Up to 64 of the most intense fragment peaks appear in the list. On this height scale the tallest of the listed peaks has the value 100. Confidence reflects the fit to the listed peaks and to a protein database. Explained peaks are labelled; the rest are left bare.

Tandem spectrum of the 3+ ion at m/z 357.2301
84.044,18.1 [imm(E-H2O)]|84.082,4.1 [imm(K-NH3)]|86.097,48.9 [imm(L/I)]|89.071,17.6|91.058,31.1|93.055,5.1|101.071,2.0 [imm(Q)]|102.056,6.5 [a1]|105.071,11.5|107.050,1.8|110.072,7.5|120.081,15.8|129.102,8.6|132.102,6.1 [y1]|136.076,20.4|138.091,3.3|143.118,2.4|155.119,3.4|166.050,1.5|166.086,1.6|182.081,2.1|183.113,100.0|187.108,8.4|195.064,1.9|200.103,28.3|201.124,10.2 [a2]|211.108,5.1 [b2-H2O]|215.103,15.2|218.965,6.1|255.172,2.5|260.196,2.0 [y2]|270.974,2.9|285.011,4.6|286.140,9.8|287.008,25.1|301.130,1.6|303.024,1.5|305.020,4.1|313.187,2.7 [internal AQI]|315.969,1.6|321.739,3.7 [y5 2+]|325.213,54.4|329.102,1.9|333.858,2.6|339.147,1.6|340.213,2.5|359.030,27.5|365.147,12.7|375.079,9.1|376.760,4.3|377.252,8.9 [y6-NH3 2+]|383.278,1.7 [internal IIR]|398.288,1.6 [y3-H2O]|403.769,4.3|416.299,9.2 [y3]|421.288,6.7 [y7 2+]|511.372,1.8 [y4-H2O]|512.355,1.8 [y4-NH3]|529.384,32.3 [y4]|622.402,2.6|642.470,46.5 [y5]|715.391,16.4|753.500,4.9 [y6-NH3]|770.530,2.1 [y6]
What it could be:
1) EVAQIIRKL: 99%
Mass error: +2.7 ppm
Matched intensity: 32%
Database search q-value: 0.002
From protein: Centrosomal protein of 104 kDa (CEP104, O60308)
Protein's organism: Homo sapiens
Measured neutral mass: 1068.668 Da
Order taken from the database: E1-V2

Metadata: The sample analysed here came from Homo sapiens. Sample conditions: extract: MHC class I immunoprecipitated peptides. Digestion protocol: none (no protease). MS used: orbitrap.